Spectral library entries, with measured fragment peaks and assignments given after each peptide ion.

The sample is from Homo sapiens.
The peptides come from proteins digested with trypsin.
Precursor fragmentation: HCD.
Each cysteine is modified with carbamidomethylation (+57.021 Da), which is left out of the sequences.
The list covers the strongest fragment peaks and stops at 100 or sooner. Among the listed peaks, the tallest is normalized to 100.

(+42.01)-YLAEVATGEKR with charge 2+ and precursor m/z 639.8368
101.071	19	?
102.055	6	imm E
104.053	7	?
110.072	48	?
115.087	10	?
116.071	5	?
120.081	18	?
127.087	7	?
129.103	52	?
130.065	7	?
130.087	14	?
136.076	40	imm Y
141.102	6	?
143.118	6	VA-CO internal
147.113	19	?
157.134	13	LA-CO internal
158.093	7	y1-NH3
159.092	10	?
169.097	5	?
169.134	9	?
171.113	11	VA internal
171.150	15	?
173.092	9	AT internal
173.129	47	?
175.119	60	y1
178.087	18	a1
183.113	5	?
183.150	6	?
185.129	22	LA internal
185.165	26	?
186.088	6	?
187.108	7	?
197.129	12	?
199.144	6	?
201.087	20	AE internal
201.124	18	?
206.081	7	b1
212.103	16	?
213.160	13	?
215.140	19	?
217.136	6	?
219.114	7	?
221.094	7	?
226.119	6	?
228.135	10	?
240.135	7	EK-H2O internal
244.166	10	?
258.145	5	EK internal
260.198	9	?
270.145	17	?
270.182	5	?
298.142	13	?
300.157	6	AEV internal
303.214	33	y2
308.136	17	?
311.171	24	?
314.171	19	LAE internal
319.166	100	b2
325.187	18	?
336.130	42	?
380.720	7	y7++
390.203	53	b3
396.262	19	?
424.256	18	?
436.235	6	y8-H2O++
449.213	7	?
456.294	21	?
480.758	8	y9++
483.219	15	?
483.296	6	?
489.280	20	y4
519.247	19	b4
537.298	6	y10++
584.390	8	?
590.326	34	y5
618.318	5	b5
658.345	5	?
661.364	81	y6
685.438	25	?
735.342	6	?
742.407	5	?
743.405	6	y7-NH3
760.432	58	y7
771.437	9	?
798.522	7	?
802.465	6	?
829.453	14	?
855.543	36	?
871.466	7	y8-H2O
872.468	7	y8-H2O isotope
889.475	60	y8
898.482	5	?
942.538	10	?
960.512	70	y9
966.563	5	?
983.603	13	?
985.457	5	?
1011.549	5	?
1060.573	7	?
1073.602	7	y10
Est. probability: 99%

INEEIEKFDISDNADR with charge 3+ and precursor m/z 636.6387
120.081	7	imm F
129.103	26	?
141.102	4	?
175.119	28	y1
183.113	18	IS-H2O internal
200.140	11	a2
201.123	5	IS internal
203.066	3	SD internal
211.108	20	b2-NH3
215.139	6	EI-CO internal
216.098	5	NE-CO internal
226.083	5	NE-H2O internal
228.135	43	b2
231.097	2	EE-CO internal
240.135	20	EK-H2O internal
241.081	3	EE-H2O internal
243.134	8	EI internal
244.093	21	NE internal
258.144	5	EK internal
259.092	12	EE internal
263.103	3	FD internal
290.146	5	y2
312.155	3	?
326.169	3	?
339.143	5	y6++
340.150	6	b3-NH3
354.167	7	EEI-H2O internal
356.108	5	?
357.177	13	b3
361.183	9	y3
371.230	4	IEK internal
372.177	5	EEI internal
373.136	21	NEE internal
391.199	5	KFD internal
405.214	3	EKF internal
423.186	6	?
441.199	13	?
451.182	4	?
458.202	3	y4-NH3
469.194	14	b4-NH3
475.226	47	y4
486.218	15	b4
501.220	3	EEIE internal
502.229	3	?
504.285	4	KFDI internal
518.296	3	IEKF internal
520.239	6	EKFD internal
559.774	4	b9++
560.269	3	?
582.275	5	b5-NH3
590.254	33	y5
590.784	20	y10++
598.238	3	?
599.302	3	b5
615.271	2	?
629.329	4	?
630.964	2	prec-NH3+++
633.325	7	?
638.322	4	?
646.301	9	y11-H2O++
655.304	15	y11++
659.275	3	y6-H2O
660.257	4	y6-NH3
677.285	100	y6
703.337	2	y12-NH3++
703.840	3	y12-NH3++ isotope
711.847	25	y12++
746.404	3	?
758.371	4	?
762.370	4	?
767.361	13	y13-H2O++
776.370	28	y13++
790.369	38	y7
822.879	3	?
831.886	17	y14-H2O++
832.383	19	y14-NH3++
840.423	3	?
840.890	46	y14++
846.386	3	?
873.405	5	?
875.428	2	?
880.395	6	?
888.915	4	?
889.399	15	y15-NH3++
897.912	52	y15++
903.402	3	?
905.394	44	y8
986.491	3	b8-NH3
988.443	2	?
1005.455	6	?
1006.445	4	?
1034.455	2	y9-H2O
1035.454	2	y9-H2O isotope
1052.466	59	y9
1101.512	11	b9-NH3
1118.537	17	b9
1180.560	16	y10
1206.555	2	?
1309.604	14	y11
1422.690	4	y12
Est. probability: 99%

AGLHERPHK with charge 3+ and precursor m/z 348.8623
101.071	19	a2
101.108	3	imm K
110.072	100	imm H
112.087	12	imm R-NH3
115.087	14	?
116.071	9	?
120.095	4	?
129.066	11	b2
129.102	55	y1-H2O
130.086	33	y1-NH3
131.082	14	?
136.076	3	?
137.103	3	?
137.117	4	?
138.066	4	?
141.102	4	?
143.118	34	?
147.113	34	y1
151.132	8	?
159.076	4	?
166.061	9	?
175.119	11	?
177.106	3	?
185.127	13	?
198.178	30	?
198.183	40	?
223.155	3	LH-CO internal
235.119	11	PH internal
239.114	3	HE-CO internal
251.150	17	LH internal
267.109	8	HE internal
268.481	3	y6+++
286.151	3	ER internal
290.161	11	?
303.460	6	?
308.172	12	GLH internal
315.167	17	?
325.182	11	y8+++
329.164	12	?
332.693	3	?
338.169	20	?
339.404	33	?
339.605	35	?
339.675	4	?
339.805	17	?
342.857	8	prec-H2O+++
353.184	3	?
353.520	4	?
363.213	4	y3-H2O
379.208	3	b4
381.224	5	y3
384.206	3	?
390.211	5	?
391.220	8	RPH internal
393.212	43	y6-H2O++
393.703	13	y6-NH3++
400.219	11	?
402.217	98	y6++
402.486	8	?
406.991	4	?
412.740	23	?
412.990	30	?
413.240	23	?
414.217	8	?
423.208	3	HER internal
423.223	15	?
431.723	3	?
435.738	9	?
449.753	8	y7-H2O++
458.740	17	?
458.759	14	y7++
460.746	3	?
464.789	4	?
469.751	17	?
474.800	4	?
478.265	31	y8-H2O++
487.270	64	y8++
492.268	4	?
519.313	4	y4-H2O
520.262	4	HERP internal
532.379	7	?
534.964	3	?
535.299	4	?
535.633	4	?
537.326	22	y4
538.273	21	?
558.828	4	?
593.315	5	?
629.326	4	?
631.331	3	?
648.358	20	y5-H2O
657.321	15	?
666.368	51	y5
675.332	25	?
785.415	4	y6-H2O
788.414	4	?
799.431	4	?
803.427	21	y6
827.427	13	?
845.438	17	?
Est. probability: 99%

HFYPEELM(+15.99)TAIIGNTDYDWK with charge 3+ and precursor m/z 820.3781
110.072	3	imm H
129.103	4	y1-H2O
136.076	6	imm Y
143.119	3	IG-CO internal
147.113	6	y1
148.430	2	?
159.091	4	imm W
166.053	3	?
171.112	3	IG internal
179.645	3	?
191.119	4	?
219.113	6	?
231.080	32	M(+15.99)T-H2O internal
248.160	4	?
249.089	5	M(+15.99)T internal
257.141	4	a2
261.126	3	LM(+15.99) internal
264.199	3	?
285.136	18	b2
288.171	3	?
302.118	5	?
333.193	34	y2
344.165	6	?
430.189	8	b3-H2O
448.203	21	b3
458.713	6	b7++
459.216	9	?
465.079	4	?
469.231	5	PEEL internal
532.232	21	b8++
541.753	6	?
551.271	4	?
573.751	44	b9-H2O++
582.756	16	b9++
583.258	20	b9++ isotope
595.771	6	?
609.270	29	b10-H2O++
611.282	18	y4
613.296	4	?
628.818	13	?
629.811	5	?
659.898	4	?
666.232	5	?
674.301	5	b5
710.352	4	?
726.312	5	y5
803.337	53	b6
827.355	8	y6
858.077	5	?
916.420	74	b7
941.400	19	y7
981.405	15	y8-NH3
998.423	100	y8
1063.458	15	b8
1111.504	56	y9
1146.489	7	b9-H2O
1208.569	7	?
1224.596	22	y10
1235.536	29	b10
1257.634	17	?
1320.603	6	?
1348.636	14	b11
1349.617	17	?
2244.726	7	?
Est. probability: 99%